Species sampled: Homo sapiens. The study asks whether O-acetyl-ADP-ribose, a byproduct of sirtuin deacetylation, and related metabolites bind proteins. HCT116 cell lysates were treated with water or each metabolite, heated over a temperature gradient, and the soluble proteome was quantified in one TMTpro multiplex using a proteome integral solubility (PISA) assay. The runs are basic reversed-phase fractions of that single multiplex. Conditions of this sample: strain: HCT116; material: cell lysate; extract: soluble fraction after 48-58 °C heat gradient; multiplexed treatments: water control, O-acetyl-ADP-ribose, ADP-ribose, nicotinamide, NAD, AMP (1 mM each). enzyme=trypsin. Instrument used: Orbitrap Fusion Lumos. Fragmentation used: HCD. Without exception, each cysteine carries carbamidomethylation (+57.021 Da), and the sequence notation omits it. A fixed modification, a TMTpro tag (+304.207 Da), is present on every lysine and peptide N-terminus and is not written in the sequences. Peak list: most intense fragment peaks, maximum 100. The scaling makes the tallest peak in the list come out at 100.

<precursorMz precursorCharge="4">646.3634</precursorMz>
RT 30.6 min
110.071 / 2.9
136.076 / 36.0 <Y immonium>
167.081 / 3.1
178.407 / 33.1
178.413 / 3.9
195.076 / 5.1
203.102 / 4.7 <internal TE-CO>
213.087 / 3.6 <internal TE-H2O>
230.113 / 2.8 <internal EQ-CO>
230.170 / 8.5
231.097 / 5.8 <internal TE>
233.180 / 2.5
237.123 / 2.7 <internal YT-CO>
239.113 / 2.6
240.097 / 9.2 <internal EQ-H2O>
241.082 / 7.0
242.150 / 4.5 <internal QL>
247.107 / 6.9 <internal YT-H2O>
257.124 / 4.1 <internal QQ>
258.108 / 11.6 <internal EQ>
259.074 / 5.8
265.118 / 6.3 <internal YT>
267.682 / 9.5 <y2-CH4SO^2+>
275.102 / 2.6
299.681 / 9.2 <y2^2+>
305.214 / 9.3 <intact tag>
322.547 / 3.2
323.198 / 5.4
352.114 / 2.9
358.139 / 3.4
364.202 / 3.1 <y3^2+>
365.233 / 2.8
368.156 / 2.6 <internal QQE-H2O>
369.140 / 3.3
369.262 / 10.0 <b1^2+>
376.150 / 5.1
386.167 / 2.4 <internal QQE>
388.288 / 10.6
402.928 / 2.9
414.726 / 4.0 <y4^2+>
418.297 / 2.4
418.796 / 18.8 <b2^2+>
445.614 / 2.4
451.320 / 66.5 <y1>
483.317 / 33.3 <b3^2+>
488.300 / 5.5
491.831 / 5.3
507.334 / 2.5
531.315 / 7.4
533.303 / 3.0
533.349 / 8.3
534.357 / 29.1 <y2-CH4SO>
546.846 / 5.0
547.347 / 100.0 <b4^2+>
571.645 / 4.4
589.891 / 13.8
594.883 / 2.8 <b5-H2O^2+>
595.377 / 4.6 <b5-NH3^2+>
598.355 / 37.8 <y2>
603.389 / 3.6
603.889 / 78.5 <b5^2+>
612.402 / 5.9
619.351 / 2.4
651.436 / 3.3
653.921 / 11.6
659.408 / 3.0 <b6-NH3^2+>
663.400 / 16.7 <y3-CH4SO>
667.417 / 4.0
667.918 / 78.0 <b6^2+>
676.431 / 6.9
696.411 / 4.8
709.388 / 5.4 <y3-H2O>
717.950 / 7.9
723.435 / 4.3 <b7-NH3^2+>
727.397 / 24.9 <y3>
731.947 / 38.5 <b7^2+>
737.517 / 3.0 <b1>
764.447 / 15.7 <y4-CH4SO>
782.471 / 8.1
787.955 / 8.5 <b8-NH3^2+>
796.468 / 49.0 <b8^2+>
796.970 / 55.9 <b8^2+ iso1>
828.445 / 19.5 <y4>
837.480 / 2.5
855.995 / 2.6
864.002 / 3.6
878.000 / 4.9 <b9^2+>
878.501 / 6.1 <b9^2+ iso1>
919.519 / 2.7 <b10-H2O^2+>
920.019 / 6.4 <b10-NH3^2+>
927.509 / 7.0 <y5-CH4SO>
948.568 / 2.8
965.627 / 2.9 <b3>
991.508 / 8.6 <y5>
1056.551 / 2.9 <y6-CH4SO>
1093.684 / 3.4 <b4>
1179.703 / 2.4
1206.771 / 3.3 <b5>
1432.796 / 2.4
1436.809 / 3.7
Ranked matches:
1. KVEQLQQEYTEM(ox)K (very high)
Chemical formula: C95[13C]21H191N21[15N]6O35S
Monoisotopic mass: 2581.4243 Da
Error: +0.1 ppm
Share of listed intensity explained: 78%
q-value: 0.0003
Protein match: E3 ubiquitin/ISG15 ligase TRIM25 (TRIM25, Q14258)
Residues: 237-249
Species: Homo sapiens
Precursor neutral mass: 2581.424 Da
Order not shown by the fragments: none